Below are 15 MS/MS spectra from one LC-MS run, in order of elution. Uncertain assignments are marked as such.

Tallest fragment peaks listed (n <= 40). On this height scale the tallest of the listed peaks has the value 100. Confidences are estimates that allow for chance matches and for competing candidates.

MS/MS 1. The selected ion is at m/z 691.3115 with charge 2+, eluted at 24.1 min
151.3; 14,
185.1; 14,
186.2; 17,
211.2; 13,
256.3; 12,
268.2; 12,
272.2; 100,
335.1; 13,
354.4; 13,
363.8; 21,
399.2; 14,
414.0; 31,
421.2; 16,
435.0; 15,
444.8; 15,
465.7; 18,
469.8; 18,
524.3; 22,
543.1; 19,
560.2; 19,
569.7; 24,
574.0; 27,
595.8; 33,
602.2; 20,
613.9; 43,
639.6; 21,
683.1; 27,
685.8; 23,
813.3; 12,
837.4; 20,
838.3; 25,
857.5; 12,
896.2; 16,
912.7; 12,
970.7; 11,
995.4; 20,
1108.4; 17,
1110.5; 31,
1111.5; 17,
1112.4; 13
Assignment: DSAPVVEC(cam)HDPR - high, 99%
Formula: C56H88N18O21S
Matched intensity: 28%
Backbone bonds with an ion: 5 of 11
Species: Danio rerio
Matched peaks: [(272.2, "y2"), (524.3, "y4"), (813.3, "y6"), (1108.4, "y9"), (995.4, "b9"), (1110.5, "b10"), (185.1, "b2-H2O"), (1111.5, "b10 iso1")]

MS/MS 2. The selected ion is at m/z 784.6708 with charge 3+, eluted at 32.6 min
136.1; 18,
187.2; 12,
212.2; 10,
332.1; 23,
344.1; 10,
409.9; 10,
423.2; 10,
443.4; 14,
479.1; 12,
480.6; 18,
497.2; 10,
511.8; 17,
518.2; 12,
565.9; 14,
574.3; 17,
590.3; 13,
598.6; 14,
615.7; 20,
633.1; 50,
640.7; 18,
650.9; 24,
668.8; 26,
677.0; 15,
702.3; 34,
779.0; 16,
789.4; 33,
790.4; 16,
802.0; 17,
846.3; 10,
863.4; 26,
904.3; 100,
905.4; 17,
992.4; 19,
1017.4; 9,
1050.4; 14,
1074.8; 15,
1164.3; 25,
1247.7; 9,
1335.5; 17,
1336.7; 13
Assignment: GYRGENGEEGDNGLDGVDGEQGK - high, 99%
Formula: C93H142N30O42
Matched intensity: 56%
Backbone bonds with an ion: 11 of 22
Species: Danio rerio
Matched peaks: [(332.1, "y3"), (518.2, "y5"), (633.1, "y6"), (789.4, "y8"), (904.3, "y9"), (1017.4, "y10"), (677.0, "b6"), (863.4, "b8"), (992.4, "b9"), (1164.3, "b11"), (1335.5, "b13"), (1074.8, "b21^2+"), (846.3, "b8-NH3"), (802.0, "b16-H2O^2+"), (779.0, "precursor-H2O^3+"), (136.1, "immonium Y"), (790.4, "y8 iso1"), (905.4, "y9 iso1")]

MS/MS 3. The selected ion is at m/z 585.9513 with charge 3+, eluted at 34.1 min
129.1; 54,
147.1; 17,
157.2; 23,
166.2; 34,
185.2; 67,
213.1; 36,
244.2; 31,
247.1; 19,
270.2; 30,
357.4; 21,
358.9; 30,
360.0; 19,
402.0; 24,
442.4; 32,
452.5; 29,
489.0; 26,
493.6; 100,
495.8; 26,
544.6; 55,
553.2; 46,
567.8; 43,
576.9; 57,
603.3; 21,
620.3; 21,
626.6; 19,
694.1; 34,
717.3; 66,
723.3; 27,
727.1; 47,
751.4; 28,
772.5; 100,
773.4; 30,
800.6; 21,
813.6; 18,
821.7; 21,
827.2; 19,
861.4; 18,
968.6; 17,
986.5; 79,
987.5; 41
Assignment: LVGVNDGDPGDPDTKEK - high, 99%
Formula: C73H118N20O30
Matched intensity: 49%
Backbone bonds with an ion: 9 of 16
Species: Danio rerio
Matched peaks: [(147.1, "y1"), (620.3, "y5"), (717.3, "y6"), (986.5, "y9"), (493.6, "y9^2+"), (694.1, "y13^2+"), (772.5, "y15^2+"), (821.7, "y16^2+"), (213.1, "b2"), (270.2, "b3"), (626.6, "b13^2+"), (129.1, "y1-H2O"), (603.3, "y5-NH3"), (185.2, "a2"), (987.5, "y9 iso1")]

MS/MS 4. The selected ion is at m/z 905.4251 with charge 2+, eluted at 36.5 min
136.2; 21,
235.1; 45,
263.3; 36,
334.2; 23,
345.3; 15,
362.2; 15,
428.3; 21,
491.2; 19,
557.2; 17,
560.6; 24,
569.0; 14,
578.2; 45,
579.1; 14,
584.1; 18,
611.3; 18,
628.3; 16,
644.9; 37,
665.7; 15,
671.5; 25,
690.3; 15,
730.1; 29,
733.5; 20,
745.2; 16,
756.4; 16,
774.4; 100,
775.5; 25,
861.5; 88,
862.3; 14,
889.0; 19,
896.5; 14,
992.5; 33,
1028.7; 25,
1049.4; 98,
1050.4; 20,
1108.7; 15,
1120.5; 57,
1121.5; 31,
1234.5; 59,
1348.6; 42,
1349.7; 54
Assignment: VYAQNNAGMSPVSEQSK - high, 99%
Formula: C75H120N22O28S
Matched intensity: 73%
Backbone bonds with an ion: 12 of 16
Species: Danio rerio
Matched peaks: [(362.2, "y3"), (491.2, "y4"), (578.2, "y5"), (774.4, "y7"), (861.5, "y8"), (992.5, "y9"), (1049.4, "y10"), (1120.5, "y11"), (1234.5, "y12"), (1348.6, "y13"), (263.3, "b2"), (334.2, "b3"), (690.3, "b6"), (345.3, "y3-NH3"), (756.4, "y7-H2O"), (730.1, "y14-H2O^2+"), (235.1, "a2"), (733.5, "a7"), (896.5, "precursor-H2O^2+"), (136.2, "immonium Y"), (579.1, "y5 iso1"), (775.5, "y7 iso1"), (862.3, "y8 iso1"), (1050.4, "y10 iso1"), (1121.5, "y11 iso1")]

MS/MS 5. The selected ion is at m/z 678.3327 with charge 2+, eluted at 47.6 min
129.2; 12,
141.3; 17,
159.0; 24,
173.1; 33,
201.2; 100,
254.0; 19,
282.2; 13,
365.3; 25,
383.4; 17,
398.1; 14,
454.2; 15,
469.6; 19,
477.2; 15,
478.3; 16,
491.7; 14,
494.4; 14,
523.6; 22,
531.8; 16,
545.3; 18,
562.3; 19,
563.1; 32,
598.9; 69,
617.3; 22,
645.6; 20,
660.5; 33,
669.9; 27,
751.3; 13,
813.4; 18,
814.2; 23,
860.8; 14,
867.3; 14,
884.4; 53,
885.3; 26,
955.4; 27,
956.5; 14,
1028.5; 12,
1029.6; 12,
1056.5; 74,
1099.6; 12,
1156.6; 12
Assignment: EAVTAANQNYFK - fairly high, 90%
Formula: C60H90N16O20
Matched intensity: 41%
Backbone bonds with an ion: 5 of 11
Species: Danio rerio
Matched peaks: [(813.4, "y6"), (884.4, "y7"), (955.4, "y8"), (478.3, "y8^2+"), (1056.5, "y9"), (201.2, "b2"), (867.3, "y7-NH3"), (282.2, "b3-H2O"), (454.2, "b5-H2O"), (173.1, "a2"), (885.3, "y7 iso1"), (956.5, "y8 iso1")]

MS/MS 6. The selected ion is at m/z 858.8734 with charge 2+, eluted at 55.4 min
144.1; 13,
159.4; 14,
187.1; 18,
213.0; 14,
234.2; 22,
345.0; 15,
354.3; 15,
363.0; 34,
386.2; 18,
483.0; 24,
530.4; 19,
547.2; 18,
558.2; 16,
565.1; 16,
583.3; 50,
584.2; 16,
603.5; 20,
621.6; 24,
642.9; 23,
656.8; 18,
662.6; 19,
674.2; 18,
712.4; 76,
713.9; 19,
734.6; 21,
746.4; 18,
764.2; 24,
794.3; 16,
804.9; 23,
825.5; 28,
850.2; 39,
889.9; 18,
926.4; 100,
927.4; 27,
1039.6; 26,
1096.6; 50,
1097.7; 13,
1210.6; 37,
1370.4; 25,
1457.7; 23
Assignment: GSDSC(cam)NGLTLEGYESK - high, 99%
Formula: C69H109N19O30S
Matched intensity: 53%
Backbone bonds with an ion: 10 of 15
Species: Danio rerio
Matched peaks: [(234.2, "y2"), (363.0, "y3"), (583.3, "y5"), (712.4, "y6"), (825.5, "y7"), (926.4, "y8"), (1039.6, "y9"), (1096.6, "y10"), (1210.6, "y11"), (1457.7, "y13"), (850.2, "precursor-H2O^2+"), (584.2, "y5 iso1"), (927.4, "y8 iso1"), (1097.7, "y10 iso1")]

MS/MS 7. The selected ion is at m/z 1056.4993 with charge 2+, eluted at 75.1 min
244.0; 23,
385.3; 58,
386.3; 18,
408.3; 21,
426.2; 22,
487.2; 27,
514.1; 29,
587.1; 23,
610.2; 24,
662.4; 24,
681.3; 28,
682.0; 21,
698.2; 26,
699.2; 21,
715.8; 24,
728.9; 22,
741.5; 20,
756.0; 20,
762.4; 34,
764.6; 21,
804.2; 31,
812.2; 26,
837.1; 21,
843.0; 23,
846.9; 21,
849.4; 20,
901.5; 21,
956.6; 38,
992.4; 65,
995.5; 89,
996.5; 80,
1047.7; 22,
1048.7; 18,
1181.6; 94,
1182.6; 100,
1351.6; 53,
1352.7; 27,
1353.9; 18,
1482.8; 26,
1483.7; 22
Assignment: VSAENEMGIGEPAETPDPIR - fairly high, 90%
Formula: C88H142N24O34S
Matched intensity: 33%
Backbone bonds with an ion: 5 of 19
Species: Danio rerio
Matched peaks: [(385.3, "y3"), (995.5, "y9"), (1181.6, "y11"), (1351.6, "y13"), (1482.8, "y14"), (681.3, "y6-NH3"), (1047.7, "precursor-H2O^2+"), (386.3, "y3 iso1"), (1352.7, "y13 iso1"), (1483.7, "y14 iso1")]

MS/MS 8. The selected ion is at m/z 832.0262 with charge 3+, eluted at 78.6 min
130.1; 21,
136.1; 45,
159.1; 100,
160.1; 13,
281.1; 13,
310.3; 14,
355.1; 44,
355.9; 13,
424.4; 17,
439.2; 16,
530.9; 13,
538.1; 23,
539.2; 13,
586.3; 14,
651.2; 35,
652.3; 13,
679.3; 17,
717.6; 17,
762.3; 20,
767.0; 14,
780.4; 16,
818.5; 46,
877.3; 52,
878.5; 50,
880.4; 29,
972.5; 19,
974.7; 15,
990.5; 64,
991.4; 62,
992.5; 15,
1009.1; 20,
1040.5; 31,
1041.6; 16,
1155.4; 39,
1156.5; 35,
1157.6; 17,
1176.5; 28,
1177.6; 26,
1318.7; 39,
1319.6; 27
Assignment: THGDTSYDLWYDC(cam)TQINGGYK - high, 99%
Formula: C109H152N28O38S
Matched intensity: 63%
Backbone bonds with an ion: 11 of 20
Species: Danio rerio
Matched peaks: [(310.3, "y2"), (424.4, "y4"), (538.1, "y5"), (651.2, "y6"), (880.4, "y8"), (1040.5, "y9"), (1155.4, "y10"), (1318.7, "y11"), (762.3, "b7"), (877.3, "b8"), (439.2, "b8^2+"), (990.5, "b9"), (1176.5, "b10"), (130.1, "y1-NH3"), (972.5, "b9-H2O"), (136.1, "immonium Y"), (159.1, "immonium W"), (652.3, "y6 iso1"), (1041.6, "y9 iso1"), (1156.5, "y10 iso1"), (1177.6, "b10 iso1"), (1319.6, "y11 iso1")]

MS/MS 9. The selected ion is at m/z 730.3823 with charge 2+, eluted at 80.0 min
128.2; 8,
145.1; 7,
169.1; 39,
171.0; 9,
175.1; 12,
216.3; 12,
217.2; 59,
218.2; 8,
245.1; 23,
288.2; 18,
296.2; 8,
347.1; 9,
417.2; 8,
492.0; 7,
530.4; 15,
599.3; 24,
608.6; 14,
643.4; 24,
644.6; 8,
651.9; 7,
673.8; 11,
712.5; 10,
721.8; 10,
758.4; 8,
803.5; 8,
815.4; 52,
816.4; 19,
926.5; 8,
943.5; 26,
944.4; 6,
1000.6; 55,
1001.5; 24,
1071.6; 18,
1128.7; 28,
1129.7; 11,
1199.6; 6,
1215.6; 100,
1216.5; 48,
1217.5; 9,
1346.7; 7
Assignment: IMSGAGQGDILELR - high, 99%
Formula: C61H106N18O21S
Matched intensity: 79%
Backbone bonds with an ion: 13 of 13
Species: Danio rerio
Matched peaks: [(175.1, "y1"), (288.2, "y2"), (417.2, "y3"), (530.4, "y4"), (643.4, "y5"), (758.4, "y6"), (815.4, "y7"), (943.5, "y8"), (1000.6, "y9"), (1071.6, "y10"), (1128.7, "y11"), (1215.6, "y12"), (608.6, "y12^2+"), (1346.7, "y13"), (673.8, "y13^2+"), (245.1, "b2"), (926.5, "y8-NH3"), (599.3, "y12-H2O^2+"), (217.2, "a2"), (816.4, "y7 iso1"), (944.4, "y8 iso1"), (1001.5, "y9 iso1"), (1129.7, "y11 iso1"), (1216.5, "y12 iso1")]

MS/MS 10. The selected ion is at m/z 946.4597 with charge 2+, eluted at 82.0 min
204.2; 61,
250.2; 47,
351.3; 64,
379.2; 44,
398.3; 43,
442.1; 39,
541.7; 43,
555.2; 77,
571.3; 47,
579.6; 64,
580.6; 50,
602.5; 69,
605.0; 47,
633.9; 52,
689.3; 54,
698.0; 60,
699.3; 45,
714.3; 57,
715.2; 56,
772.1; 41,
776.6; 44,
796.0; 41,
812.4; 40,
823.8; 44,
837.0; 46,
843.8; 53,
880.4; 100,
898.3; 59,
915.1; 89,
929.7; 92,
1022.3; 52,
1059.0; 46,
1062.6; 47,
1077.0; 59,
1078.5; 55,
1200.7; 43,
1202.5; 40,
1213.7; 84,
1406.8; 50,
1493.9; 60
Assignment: VAQTSESQYTVM(ox)SLFGK - fairly high, 90%
Formula: C82H130N20O29S
Matched intensity: 8%
Backbone bonds with an ion: 3 of 16
Species: Danio rerio
Matched peaks: [(204.2, "y2"), (351.3, "y3"), (898.3, "y8")]

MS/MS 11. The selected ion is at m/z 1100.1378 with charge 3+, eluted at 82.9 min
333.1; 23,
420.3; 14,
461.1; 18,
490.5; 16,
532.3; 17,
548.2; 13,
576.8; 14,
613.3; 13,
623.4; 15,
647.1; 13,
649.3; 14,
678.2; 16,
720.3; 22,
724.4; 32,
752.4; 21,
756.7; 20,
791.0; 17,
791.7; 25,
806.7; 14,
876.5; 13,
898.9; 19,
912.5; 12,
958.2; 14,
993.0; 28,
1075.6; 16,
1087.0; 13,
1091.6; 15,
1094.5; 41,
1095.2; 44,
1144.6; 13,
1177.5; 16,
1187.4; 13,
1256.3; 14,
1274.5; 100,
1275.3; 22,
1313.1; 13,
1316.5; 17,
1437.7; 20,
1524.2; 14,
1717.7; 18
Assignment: (ac)-ANNSADHPPGNSVAEVDHEGDFGC(cam)TMMQLR - low, 60%
Matched peaks: [(678.2, "y5"), (898.9, "y15^2+"), (1091.6, "y19^2+"), (1177.5, "y21^2+"), (1274.5, "y23^2+"), (1717.7, "b17"), (1187.4, "b12-NH3"), (752.4, "b7 or b15^2+"), (1094.5, "precursor-H2O^3+")]

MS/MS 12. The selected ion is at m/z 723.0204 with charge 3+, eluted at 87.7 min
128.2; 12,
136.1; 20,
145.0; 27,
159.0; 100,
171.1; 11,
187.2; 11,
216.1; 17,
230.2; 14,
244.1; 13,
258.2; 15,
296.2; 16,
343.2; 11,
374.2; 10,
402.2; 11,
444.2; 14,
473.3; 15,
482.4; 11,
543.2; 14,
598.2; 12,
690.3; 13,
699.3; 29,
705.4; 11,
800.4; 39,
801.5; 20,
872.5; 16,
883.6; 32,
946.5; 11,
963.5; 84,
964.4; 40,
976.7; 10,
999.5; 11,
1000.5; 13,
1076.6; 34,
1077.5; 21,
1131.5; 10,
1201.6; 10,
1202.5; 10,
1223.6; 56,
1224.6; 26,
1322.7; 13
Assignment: SGAWAENEVFIYTTSNHIK - high, 99%
Formula: C98H143N25O31
Matched intensity: 71%
Backbone bonds with an ion: 10 of 18
Species: Danio rerio
Matched peaks: [(598.2, "y5"), (699.3, "y6"), (800.4, "y7"), (963.5, "y8"), (482.4, "y8^2+"), (1076.6, "y9"), (1223.6, "y10"), (1322.7, "y11"), (883.6, "y15^2+"), (976.7, "y16^2+"), (145.0, "b2"), (216.1, "b3"), (402.2, "b4"), (946.5, "y8-NH3"), (136.1, "immonium Y"), (159.0, "immonium W"), (801.5, "y7 iso1"), (964.4, "y8 iso1"), (1077.5, "y9 iso1"), (1224.6, "y10 iso1")]

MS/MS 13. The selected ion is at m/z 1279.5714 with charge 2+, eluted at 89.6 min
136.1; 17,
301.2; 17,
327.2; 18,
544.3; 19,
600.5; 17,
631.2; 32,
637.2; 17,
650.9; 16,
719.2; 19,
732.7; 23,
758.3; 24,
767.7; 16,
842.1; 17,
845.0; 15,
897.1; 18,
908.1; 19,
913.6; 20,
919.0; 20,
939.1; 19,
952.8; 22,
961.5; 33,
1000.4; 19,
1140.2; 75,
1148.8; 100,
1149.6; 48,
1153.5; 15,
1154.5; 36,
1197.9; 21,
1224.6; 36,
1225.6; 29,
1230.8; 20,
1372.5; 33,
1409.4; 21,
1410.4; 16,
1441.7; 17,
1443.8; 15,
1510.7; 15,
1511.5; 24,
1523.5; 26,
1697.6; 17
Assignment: VYPASAGSEWTGQAETYESSFYK - fairly high, 90%
Formula: C116H160N26O40
Matched intensity: 33%
Backbone bonds with an ion: 8 of 22
Species: Danio rerio
Matched peaks: [(544.3, "y4"), (631.2, "y5"), (1153.5, "y9"), (1224.6, "y10"), (1510.7, "y13"), (913.6, "y15^2+"), (1148.8, "y21^2+"), (1149.6, "b11"), (136.1, "immonium Y"), (1225.6, "y10 iso1")]

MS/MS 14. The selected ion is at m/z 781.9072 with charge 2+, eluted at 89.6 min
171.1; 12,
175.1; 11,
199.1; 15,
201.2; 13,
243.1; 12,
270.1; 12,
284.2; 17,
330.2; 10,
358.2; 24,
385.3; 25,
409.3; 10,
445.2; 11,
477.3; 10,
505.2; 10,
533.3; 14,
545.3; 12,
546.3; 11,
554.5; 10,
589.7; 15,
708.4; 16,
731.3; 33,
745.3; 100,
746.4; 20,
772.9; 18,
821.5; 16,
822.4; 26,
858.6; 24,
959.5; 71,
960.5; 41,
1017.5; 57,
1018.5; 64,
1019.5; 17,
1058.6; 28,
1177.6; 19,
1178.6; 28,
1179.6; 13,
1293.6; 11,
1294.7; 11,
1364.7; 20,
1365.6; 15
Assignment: LEDFVTIPDTSVAR - high, 99%
Formula: C69H111N17O24
Matched intensity: 44%
Backbone bonds with an ion: 8 of 13
Species: Danio rerio
Matched peaks: [(175.1, "y1"), (533.3, "y5"), (745.3, "y7"), (858.6, "y8"), (959.5, "y9"), (1058.6, "y10"), (243.1, "b2"), (358.2, "b3"), (505.2, "b4"), (330.2, "a3"), (477.3, "a4"), (772.9, "precursor-H2O^2+"), (746.4, "y7 iso1"), (960.5, "y9 iso1")]

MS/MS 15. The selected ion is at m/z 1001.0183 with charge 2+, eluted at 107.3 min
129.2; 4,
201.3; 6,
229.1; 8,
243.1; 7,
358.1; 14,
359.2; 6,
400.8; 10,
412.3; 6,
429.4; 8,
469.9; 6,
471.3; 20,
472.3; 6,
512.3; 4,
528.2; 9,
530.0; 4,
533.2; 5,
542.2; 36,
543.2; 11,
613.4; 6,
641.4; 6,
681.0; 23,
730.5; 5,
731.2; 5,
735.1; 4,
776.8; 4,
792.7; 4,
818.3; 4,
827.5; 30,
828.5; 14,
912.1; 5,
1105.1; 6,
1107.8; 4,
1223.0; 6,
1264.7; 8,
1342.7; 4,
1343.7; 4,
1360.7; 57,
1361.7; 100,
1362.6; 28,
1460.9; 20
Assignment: DLELAVPGTYDPNQSIIR - fairly high, 90%
Formula: C88H141N23O30
Matched intensity: 46%
Backbone bonds with an ion: 6 of 17
Species: Danio rerio
Matched peaks: [(827.5, "y7"), (1360.7, "y12"), (681.0, "y12^2+"), (229.1, "b2"), (358.1, "b3"), (471.3, "b4"), (542.2, "b5"), (641.4, "b6"), (1342.7, "y12-H2O"), (613.4, "a6"), (472.3, "b4 iso1"), (543.2, "b5 iso1"), (828.5, "y7 iso1")]

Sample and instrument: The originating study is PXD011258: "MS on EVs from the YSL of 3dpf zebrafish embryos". The sample was taken from Danio rerio. Sample details: material: extracellular vesicles. The digesting enzyme was trypsin. The instrument was LTQ Orbitrap, and the fragmentation method was HCD. The fragment scans are low resolution (about ±0.5 m/z).